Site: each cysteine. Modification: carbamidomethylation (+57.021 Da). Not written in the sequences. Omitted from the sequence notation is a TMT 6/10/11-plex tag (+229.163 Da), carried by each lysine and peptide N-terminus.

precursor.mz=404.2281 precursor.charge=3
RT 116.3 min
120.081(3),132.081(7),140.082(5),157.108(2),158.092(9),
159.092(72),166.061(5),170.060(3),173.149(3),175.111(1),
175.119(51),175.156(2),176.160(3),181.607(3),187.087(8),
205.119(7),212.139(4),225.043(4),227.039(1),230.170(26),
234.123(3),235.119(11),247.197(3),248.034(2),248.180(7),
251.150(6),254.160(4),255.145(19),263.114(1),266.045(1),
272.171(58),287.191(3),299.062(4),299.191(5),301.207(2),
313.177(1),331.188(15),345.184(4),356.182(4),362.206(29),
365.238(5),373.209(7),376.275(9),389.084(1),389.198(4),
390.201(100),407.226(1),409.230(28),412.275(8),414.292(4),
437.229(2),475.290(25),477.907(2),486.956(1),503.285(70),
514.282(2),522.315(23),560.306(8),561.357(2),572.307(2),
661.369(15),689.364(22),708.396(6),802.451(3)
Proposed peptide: CLWIHPR
Posterior probability: 0.99
Mods: only the fixed ones
Chemical formula: C53[13C]4H88N15[15N]O11S
Intensity explained: 79%
Backbone bonds with an ion: 6 of 6
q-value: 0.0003
Protein: Oxysterol-binding protein-related protein 8 (OSBPL8, Q9BZF1)
Protein positions: 494-500
Species: Homo sapiens
Measured neutral mass: 1209.662 Da
Fragment assignments:
m/z 390.20: b1+
m/z 159.09: Imm-W
m/z 503.29: b2+
m/z 272.17: y2+
m/z 175.12: y1+
m/z 362.21: a1+
m/z 409.23: y3+
m/z 230.17: whole tag
m/z 475.29: a2+
m/z 522.32: y4+
m/z 689.36: b3+
m/z 255.15: y2-NH3+
m/z 661.37: a3+
m/z 235.12: int HP
m/z 158.09: y1-NH3+
m/z 205.12: y3++
m/z 708.40: y5+
m/z 251.15: int IH
m/z 254.16: y2-H2O+
m/z 802.45: b4+
m/z 437.23: int WIH
m/z 157.11: y1-H2O+

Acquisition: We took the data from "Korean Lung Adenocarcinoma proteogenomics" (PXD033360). Organism: Homo sapiens. Recorded for this sample: material: lung tissue; clinical group: never-smoker lung adenocarcinoma without EGFR or ALK alteration; extract: tryptic peptides, high-pH reversed-phase fraction, global proteome; fraction: 21. Digestion of the proteins employed trypsin. The fragmentation method was HCD, and the measurements were made on Q Exactive.